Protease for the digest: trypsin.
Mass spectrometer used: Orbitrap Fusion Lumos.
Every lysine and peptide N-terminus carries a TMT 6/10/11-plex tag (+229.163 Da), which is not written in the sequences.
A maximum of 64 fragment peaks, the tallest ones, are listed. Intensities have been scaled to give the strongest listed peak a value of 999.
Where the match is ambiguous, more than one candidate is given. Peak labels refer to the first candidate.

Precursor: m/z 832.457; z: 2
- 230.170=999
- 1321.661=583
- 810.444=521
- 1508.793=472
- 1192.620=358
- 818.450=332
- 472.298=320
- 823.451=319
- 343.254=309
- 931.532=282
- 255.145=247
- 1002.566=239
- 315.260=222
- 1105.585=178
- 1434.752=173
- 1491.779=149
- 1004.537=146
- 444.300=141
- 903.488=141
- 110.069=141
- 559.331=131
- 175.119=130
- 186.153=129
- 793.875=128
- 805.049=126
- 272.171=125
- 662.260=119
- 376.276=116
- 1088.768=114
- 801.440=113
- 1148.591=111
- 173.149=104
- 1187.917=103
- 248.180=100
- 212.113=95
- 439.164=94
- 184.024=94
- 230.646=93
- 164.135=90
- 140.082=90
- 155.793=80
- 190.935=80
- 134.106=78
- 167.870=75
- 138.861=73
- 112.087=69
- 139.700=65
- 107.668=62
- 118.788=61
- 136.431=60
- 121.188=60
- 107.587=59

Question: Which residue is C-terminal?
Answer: R, that is, arginine.

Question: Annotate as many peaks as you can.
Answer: 112.087 Imm-R-NH3 | 175.119 y(1) | 230.170 whole tag | 255.145 y(2)-NH3 | 272.171 y(2) | 315.260 a(1) | 343.254 b(1) | 444.300 a(2) | 472.298 b(2) | 559.331 b(3) | 818.450 b(6) | 823.451 precursor-H2O 2+ | 903.488 y(9) | 931.532 b(7) | 1002.566 b(8) | 1004.537 y(10) | 1105.585 y(11) | 1192.620 y(12) | 1321.661 y(13)

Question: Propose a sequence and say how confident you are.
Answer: IESTTGIATTTSPR [99%]

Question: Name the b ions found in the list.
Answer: b1, b2, b3, b6, b7 and b8.

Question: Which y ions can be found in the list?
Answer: y1, y2, y9, y10, y11, y12 and y13.